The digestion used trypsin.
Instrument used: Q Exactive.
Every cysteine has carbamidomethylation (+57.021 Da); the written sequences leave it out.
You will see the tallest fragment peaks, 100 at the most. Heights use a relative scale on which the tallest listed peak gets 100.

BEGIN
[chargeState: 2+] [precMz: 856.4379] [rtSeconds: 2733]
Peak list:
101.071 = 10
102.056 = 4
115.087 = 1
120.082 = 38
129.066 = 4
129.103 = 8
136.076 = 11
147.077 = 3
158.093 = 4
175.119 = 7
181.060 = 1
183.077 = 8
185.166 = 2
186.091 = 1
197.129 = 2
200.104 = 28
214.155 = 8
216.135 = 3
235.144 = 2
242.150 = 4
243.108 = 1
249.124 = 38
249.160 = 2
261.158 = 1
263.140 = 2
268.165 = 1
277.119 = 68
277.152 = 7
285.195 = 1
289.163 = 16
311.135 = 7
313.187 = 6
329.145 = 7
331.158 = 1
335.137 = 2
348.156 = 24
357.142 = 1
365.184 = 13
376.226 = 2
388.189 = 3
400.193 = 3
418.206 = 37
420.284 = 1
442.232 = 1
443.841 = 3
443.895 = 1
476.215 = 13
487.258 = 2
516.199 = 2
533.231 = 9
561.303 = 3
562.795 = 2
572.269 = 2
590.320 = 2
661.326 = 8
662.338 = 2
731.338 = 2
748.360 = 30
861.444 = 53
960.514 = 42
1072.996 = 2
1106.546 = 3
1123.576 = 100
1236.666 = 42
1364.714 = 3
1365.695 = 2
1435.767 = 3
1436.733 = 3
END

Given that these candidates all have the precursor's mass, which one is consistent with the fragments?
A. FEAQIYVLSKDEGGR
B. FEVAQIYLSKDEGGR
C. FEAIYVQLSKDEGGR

A. Ion matches (b and y): 16 for A, 10 for B and 12 for C.

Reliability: near certain
Fragment assignments: [(101.07, "immonium Q"), (102.06, "immonium E"), (120.08, "immonium F"), (136.08, "immonium Y"), (158.09, "y1-NH3+"), (175.12, "y1+"), (200.10, "internal AQ"), (214.16, "internal QI-CO"), (216.14, "internal SK"), (235.14, "internal YV-CO"), (242.15, "internal QI"), (249.12, "a2+"), (263.14, "internal YV"), (277.12, "b2+"), (289.16, "y3+"), (311.14, "internal EAQ-H2O"), (313.19, "internal AQI"), (329.15, "internal EAQ"), (348.16, "b3+"), (376.23, "internal IYV"), (400.19, "y4-H2O+"), (418.21, "y4+"), (442.23, "internal EAQI"), (476.22, "b4+"), (533.23, "y5+"), (572.27, "b5-NH3+"), (590.32, "b10++"), (661.33, "y6+"), (731.34, "y7-NH3+"), (748.36, "y7+"), (861.44, "y8+"), (960.51, "y9+"), (1106.55, "y10-NH3+"), (1123.58, "y10+"), (1236.67, "y11+"), (1364.71, "y12+"), (1435.77, "y13+")]